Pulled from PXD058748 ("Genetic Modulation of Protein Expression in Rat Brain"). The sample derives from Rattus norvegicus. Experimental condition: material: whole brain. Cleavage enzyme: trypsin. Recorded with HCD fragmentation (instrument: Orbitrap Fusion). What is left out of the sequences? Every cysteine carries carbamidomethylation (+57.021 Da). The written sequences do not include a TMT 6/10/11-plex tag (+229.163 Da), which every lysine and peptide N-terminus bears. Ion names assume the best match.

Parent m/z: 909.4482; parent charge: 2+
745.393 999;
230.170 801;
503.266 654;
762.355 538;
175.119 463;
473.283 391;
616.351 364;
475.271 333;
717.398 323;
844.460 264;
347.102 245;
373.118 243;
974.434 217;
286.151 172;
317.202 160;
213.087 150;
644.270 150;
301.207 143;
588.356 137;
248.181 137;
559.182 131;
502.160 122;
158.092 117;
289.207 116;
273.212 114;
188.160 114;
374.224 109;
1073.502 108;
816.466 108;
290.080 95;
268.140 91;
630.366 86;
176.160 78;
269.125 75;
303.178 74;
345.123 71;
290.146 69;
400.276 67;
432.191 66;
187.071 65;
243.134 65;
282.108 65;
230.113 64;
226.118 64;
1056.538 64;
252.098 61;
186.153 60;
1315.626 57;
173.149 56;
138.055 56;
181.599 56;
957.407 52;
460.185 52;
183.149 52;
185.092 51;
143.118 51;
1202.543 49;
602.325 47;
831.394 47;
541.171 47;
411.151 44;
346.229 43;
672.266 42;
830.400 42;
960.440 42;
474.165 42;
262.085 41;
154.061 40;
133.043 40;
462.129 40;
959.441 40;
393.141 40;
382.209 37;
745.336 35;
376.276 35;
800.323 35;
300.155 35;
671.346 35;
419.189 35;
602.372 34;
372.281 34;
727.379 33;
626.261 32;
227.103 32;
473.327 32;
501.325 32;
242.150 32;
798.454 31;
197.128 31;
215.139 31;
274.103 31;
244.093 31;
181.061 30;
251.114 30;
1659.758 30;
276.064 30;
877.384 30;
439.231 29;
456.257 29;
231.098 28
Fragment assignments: 175.12 [y1] | 303.18 [y2] | 473.28 [y4] | 602.33 [y5] | 762.36 [y6] | 877.38 [y7] | 974.43 [y8] | 1073.50 [y9] | 1202.54 [y10] | 1315.63 [y11] | 317.20 [b1] | 374.22 [b2] | 503.27 [b3] | 616.35 [b4] | 745.39 [b5] | 844.46 [b6] | 1056.54 [b8] | 158.09 [y1-NH3] | 286.15 [y2-NH3] | 456.26 [y4-NH3] | 745.34 [y6-NH3] | 957.41 [y8-NH3] | 727.38 [b5-H2O] | 289.21 [a1] | 346.23 [a2] | 475.27 [a3] | 588.36 [a4] | 717.40 [a5] | 816.47 [a6] | 185.09 [int(PD-CO)] | 187.07 [int(GE)] | 197.13 [int(VP)] | 213.09 [int(PD)] | 215.14 [int(EL-CO)] | 242.15 [int(LQ)] | 243.13 [int(EL)] | 262.09 [int(CE-CO)] | 276.06 [int(DC)] | 290.08 [int(CE)] | 300.16 [int(GEL)] | 347.10 [int(CEG)] | 373.12 [int(PDC)] | 460.19 [int(CEGL)] | 462.13 [int(DCEG)] | 502.16 [int(PDCE)] | 559.18 [int(PDCEG)] | 672.27 [int(PDCEGL)] | 133.04 [imm(C(cam))] | 230.17 [tag ion]
Assignment: SGELEVPDCEGLQR [very high]
Theoretical neutral mass: 1816.8828 Da; Error: -0.5 ppm; Intensity explained: 75%; Cleavages seen: 12 of 13; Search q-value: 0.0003; Observed mass: 1816.882 Da; Stretches of unproven order: G11-L12